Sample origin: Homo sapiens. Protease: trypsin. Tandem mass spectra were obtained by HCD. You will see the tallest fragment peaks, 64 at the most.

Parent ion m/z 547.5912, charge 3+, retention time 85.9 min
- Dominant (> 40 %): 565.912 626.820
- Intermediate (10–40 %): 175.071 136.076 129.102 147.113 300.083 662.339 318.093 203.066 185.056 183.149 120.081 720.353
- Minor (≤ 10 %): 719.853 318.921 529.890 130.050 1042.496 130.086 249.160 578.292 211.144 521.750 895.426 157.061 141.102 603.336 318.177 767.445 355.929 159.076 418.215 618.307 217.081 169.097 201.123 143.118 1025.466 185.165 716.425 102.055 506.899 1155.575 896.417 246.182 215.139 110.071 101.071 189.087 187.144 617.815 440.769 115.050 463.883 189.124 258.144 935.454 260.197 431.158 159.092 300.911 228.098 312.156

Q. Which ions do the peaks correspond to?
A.
m/z 147.113: y1 +K
m/z 318.177: y3 +GN
m/z 895.426: y7
m/z 1042.496: y8 +F
m/z 521.750: y8 2+
m/z 1155.575: y9 +L
m/z 578.292: y9 2+
m/z 626.820: y10 2+ +P
m/z 662.339: y11 2+ +A
m/z 719.853: y12 2+ +D
m/z 203.066: b2 +DS
m/z 318.093: b3 +D
m/z 129.102: y1-H2O
m/z 130.086: y1-NH3
m/z 1025.466: y8-NH3
m/z 617.815: y10-H2O 2+
m/z 618.307: y10-NH3 2+
m/z 185.056: b2-H2O
m/z 300.083: b3-H2O
m/z 175.071: a2
m/z 141.102: AP-CO internal
m/z 169.097: AP internal
m/z 183.149: PL-CO internal
m/z 211.144: PL internal
m/z 102.055: immonium E
m/z 120.081: immonium F
m/z 136.076: immonium Y
m/z 720.353: y12 2+ iso1

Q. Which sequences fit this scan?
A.
1) DSDAPLFYREEGNK: confident

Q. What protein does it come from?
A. Protein-lysine N-methyltransferase SMYD4 (SMYD4, Q8IYR2), residues 64 to 77.

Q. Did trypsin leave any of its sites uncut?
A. The peptide has 1, after R9.

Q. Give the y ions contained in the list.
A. y1, y3, y7, y8, y9, y10, y11 and y12.

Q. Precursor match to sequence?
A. The error is +2.4 ppm relative to the theoretical m/z of 547.5899.